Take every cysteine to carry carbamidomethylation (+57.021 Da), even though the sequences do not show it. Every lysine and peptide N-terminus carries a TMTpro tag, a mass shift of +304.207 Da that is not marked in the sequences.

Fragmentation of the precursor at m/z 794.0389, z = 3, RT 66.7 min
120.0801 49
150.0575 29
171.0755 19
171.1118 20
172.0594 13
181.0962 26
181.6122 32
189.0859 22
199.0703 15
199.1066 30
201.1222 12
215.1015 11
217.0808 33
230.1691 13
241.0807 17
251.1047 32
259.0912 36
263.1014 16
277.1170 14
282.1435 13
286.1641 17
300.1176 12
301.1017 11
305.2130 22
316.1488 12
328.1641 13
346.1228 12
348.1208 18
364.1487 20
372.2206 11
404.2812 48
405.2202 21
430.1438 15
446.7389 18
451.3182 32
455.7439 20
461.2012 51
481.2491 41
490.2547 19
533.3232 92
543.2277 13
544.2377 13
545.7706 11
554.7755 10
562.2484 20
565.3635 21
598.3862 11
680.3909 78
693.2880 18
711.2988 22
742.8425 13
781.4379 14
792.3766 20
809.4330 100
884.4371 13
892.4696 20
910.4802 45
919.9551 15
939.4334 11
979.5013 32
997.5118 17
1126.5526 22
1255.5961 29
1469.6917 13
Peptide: VEFETSEEVDVTPTFDTM (very high)
PTMs: only the fixed ones | Precursor mass error: -2.2 ppm | Bond coverage: 12 of 17 | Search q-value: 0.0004 | From protein: Eukaryotic initiation factor 4A-III (EIF4A3, P38919) | Cleavage: one end was not made by the enzyme | Residues whose order the peaks leave open: V9-D10, V11-T12, P13-D16
Fragment matches: imm(F) at 120.0801; y1 at 150.0575; int TS-H2O at 171.0755; int TP-CO at 171.1118; int TP-H2O at 181.0962; int TS at 189.0859; int SE-H2O at 199.0703; int TP at 199.1066; int VT at 201.1222; int VD at 215.1015; int SE at 217.0808; int EE-H2O at 241.0807; y2 at 251.1047; int EE at 259.0912; int FD at 263.1014; int EF at 277.1170; whole tag at 305.2130; int DVT at 316.1488; int SEE at 346.1228; y3-H2O at 348.1208; int TFD at 364.1487; b1 at 404.2812; int PTFD at 461.2012; b2 at 533.3232; int PTFDT at 562.2484; b3 at 680.3909; y6-H2O at 693.2880; y6 at 711.2988; a4 at 781.4379; b4 at 809.4330; b5-H2O at 892.4696; b5 at 910.4802; b6-H2O at 979.5013; b6 at 997.5118; b7 at 1126.5526; b8 at 1255.5961; b10 at 1469.6917

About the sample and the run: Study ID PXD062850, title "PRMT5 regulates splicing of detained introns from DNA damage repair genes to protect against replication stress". The material is from Homo sapiens. The study asks why Merkel cell carcinoma cells are sensitive to PRMT5 inhibition. Cells were treated with a PRMT5 inhibitor for 4, 8 or 12 days and profiled by multiplexed TMT proteomics, alongside CRISPR screening and transcriptome analysis of detained intron splicing. Experimental condition: material: Merkel cell carcinoma cells. Digestion of the proteins employed trypsin. MS/MS on Orbitrap Eclipse, fragmentation by HCD.